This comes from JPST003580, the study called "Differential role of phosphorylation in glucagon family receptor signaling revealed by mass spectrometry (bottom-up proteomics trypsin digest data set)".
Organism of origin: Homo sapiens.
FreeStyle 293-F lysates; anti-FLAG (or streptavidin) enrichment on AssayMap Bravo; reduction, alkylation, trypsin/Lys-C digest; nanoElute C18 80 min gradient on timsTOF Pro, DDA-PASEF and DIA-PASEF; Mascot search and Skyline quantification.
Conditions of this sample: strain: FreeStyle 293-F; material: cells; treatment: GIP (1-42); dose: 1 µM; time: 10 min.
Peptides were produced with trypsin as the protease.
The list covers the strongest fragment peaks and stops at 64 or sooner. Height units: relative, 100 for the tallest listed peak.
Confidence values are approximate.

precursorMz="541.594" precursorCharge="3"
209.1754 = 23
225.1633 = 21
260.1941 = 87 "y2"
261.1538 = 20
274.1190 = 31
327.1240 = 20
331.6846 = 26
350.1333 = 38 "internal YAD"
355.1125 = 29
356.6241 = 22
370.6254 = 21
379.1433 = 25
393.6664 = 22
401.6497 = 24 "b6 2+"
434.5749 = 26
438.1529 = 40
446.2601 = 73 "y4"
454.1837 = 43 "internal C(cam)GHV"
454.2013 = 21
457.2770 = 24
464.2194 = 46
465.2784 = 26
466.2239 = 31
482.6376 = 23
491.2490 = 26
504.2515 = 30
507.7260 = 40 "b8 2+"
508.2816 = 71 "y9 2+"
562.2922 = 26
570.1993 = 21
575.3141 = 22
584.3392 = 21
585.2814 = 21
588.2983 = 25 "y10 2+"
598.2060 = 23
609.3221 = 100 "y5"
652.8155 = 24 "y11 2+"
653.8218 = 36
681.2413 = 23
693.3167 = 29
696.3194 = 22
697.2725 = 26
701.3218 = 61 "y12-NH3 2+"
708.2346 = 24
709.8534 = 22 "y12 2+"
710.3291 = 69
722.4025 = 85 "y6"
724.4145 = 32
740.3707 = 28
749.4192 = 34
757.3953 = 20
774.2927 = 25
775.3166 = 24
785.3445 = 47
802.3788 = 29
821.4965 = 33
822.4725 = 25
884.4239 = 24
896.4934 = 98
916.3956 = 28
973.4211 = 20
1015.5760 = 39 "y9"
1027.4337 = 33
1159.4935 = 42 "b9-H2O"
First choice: (cam)-FNEC(cam)GHVLYADIK
Chance of being right: 85%
PTMs: carbamidomethylation on the N-terminus and carbamidomethylation on C4; Calculated monoisotopic mass: 1621.7559 Da; Bond coverage: 9 of 12; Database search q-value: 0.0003; Protein: Heterogeneous nuclear ribonucleoprotein M (HNRNPM, P52272); Protein positions: 673-685; Residues whose order the peaks leave open: G5-H6, A10-D11, I12-K13